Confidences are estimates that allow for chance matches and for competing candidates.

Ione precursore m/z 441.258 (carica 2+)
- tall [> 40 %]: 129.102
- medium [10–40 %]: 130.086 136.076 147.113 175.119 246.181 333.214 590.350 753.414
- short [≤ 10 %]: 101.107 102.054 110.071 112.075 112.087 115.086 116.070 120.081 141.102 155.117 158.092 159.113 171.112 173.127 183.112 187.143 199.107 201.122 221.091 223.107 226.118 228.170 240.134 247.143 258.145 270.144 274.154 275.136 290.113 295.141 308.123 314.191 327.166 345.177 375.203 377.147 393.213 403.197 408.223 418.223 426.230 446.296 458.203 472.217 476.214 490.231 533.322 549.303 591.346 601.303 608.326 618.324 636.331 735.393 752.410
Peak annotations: 101.107 a1 | 129.102 y1-H2O | 130.086 y1-NH3 | 136.076 imm(Y) | 147.113 y1 | 228.170 y2-H2O | 240.134 int. GSL-H2O | 246.181 y2 | 258.145 int. GSL | 274.154 b2-H2O | 275.136 b2-NH3 | 290.113 int. YGS-H2O | 308.123 int. YGS | 333.214 y3 | 345.177 int. GSLS | 446.296 y4 | 549.303 b5 | 590.350 y6 | 618.324 b6-H2O | 636.331 b6 | 753.414 y7
Best match: KYGSLSVK (prob. 0.99)
PTMs: none
Formula: C40H68N10O12
Calculated monoisotopic mass: 880.5018 Da
Backbone bonds with an ion: 6 of 7
Order not fixed by the main ion series: G3-S4

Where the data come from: Conditions of this sample: run type: standard. Fragmentation was done with HCD. Origin: chemical peptide synthesis.